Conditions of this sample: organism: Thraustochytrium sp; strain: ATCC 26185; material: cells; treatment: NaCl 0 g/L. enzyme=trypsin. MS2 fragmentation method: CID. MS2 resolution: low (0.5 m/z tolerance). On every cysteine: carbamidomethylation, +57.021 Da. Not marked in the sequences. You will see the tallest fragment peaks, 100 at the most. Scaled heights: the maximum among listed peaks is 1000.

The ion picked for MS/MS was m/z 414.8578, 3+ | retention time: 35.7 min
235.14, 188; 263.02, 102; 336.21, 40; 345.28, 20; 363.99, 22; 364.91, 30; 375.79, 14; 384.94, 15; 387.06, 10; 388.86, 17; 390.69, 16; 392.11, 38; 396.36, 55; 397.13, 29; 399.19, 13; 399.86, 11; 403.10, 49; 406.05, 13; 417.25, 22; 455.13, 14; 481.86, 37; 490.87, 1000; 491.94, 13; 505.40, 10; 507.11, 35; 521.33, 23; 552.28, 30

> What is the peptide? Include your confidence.
#1 DFFGSHTFER [0.99]

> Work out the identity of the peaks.
a2 235.14 | b2 263.02 | y5(2+) 345.28 | b3-H2O 392.11 | y7(2+) 417.25 | y8(2+) 490.87 | y4 552.28

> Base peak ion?
Assignment for m/z 490.87: y8(2+), i.e. the last 8 residues (FGSHTFER), charge 2+.